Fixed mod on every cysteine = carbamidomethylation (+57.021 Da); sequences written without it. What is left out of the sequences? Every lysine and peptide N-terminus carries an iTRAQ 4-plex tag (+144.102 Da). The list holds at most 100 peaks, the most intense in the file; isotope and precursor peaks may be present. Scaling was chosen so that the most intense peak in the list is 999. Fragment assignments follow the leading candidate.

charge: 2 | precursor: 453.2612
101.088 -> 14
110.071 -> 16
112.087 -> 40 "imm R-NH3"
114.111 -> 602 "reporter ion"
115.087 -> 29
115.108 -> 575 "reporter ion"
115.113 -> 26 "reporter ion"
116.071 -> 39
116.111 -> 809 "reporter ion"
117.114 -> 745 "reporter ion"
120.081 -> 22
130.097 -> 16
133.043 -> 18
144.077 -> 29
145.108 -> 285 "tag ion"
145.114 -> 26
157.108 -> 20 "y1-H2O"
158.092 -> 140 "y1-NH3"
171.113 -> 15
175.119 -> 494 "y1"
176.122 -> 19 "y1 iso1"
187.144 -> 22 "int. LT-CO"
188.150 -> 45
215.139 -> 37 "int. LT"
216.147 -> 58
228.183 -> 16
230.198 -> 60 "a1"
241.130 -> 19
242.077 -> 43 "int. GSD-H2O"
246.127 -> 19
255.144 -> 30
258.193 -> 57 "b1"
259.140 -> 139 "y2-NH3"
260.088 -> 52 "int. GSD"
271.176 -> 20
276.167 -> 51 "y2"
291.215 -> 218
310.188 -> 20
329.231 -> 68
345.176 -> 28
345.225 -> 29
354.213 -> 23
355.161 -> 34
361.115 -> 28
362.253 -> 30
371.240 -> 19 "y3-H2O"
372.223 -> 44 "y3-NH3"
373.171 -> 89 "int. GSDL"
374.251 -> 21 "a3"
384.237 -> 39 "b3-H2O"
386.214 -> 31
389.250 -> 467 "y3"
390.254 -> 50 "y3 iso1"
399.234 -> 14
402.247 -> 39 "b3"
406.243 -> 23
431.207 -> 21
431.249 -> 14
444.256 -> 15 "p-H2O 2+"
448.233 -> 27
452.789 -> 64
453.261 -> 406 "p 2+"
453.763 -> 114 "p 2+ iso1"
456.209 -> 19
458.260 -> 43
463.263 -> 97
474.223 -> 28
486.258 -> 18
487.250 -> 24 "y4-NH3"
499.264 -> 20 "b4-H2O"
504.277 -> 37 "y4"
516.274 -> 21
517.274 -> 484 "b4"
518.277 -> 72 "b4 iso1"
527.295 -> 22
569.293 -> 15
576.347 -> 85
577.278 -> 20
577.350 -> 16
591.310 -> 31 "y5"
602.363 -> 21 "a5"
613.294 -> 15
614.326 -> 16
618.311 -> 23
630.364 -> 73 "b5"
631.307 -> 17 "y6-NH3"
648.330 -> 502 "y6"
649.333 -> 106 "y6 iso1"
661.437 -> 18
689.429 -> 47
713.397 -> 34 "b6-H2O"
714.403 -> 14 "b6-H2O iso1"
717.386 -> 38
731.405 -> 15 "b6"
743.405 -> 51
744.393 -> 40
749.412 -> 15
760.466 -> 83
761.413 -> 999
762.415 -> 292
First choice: LGSDLTR
Estimated probability: 0.99
Lower-ranked matches: nothing close
Modifications: only the fixed ones
Theoretical neutral mass: 904.5100 Da
Error: -2.4 ppm
Cleavages seen: 6 of 6
Protein match: Predicted gene 1096 (Gm1096, A0ABA7IXB7)
Position in protein: 34-40
Taxon: Mus musculus
Measured neutral mass: 904.508 Da
Residues the ladder does not order: none

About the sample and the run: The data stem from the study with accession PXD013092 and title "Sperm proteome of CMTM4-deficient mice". The material is from Mus musculus. The peptides result from digestion with trypsin. The instrument in this experiment was Q Exactive.